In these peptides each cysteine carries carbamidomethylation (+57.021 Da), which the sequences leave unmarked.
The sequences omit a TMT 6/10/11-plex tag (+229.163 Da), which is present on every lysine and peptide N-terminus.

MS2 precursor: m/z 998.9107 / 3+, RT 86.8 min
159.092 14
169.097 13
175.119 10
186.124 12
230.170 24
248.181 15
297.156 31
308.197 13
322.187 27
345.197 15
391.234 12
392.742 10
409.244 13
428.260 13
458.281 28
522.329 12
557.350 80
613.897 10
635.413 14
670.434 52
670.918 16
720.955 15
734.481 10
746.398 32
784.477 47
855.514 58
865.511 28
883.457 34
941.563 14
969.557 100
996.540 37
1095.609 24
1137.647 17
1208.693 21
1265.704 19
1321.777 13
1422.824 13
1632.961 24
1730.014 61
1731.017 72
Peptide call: DIVINANPAQPPLTLLVLHGLLCQR (prob. 0.99)
Bond coverage: 18 of 24
Source protein: Aminoacyl tRNA synthetase complex interacting multifunctional protein 2 (aimp2, A0A8C4Z1N3)
Protein positions: 123-147
Taxon: Gadus morhua
Precursor neutral mass: 2993.710 Da
Order not shown by the fragments: P8-A9, P12-L13, G20-Q24
Identified fragments:
y1 175.119
y6 746.398
y7 883.457
y8 996.540
y9 1095.609
y10 1208.693
y11 1321.777
y12 1422.824
y14 1632.961
y15 1730.014
y15^2 865.511
b1 345.197
b2 458.281
b3 557.350
b4 670.434
b5 784.477
b6 855.514
b7 969.557
b9 1137.647
b10 1265.704
a7 941.563
PA internal 169.097
PAQ internal 297.156
PPL internal 308.197
PPLT internal 409.244
PPLTL internal 522.329
PPLTLL internal 635.413
cleaved tag 230.170
y15 M+1 1731.017

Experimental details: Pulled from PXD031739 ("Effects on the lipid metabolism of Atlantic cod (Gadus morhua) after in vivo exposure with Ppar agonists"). Source organism: Gadus morhua. Juvenile male Atlantic cod were injected with the Ppar agonists WY-14,643 or GW501516 at low and high dose, or with solvent control. Liver proteomics with TMT 10-plex labelling was used to study effects on lipid metabolism. Sample details: material: liver. Protein digestion was performed with trypsin. Which instrument and fragmentation? Q Exactive and HCD.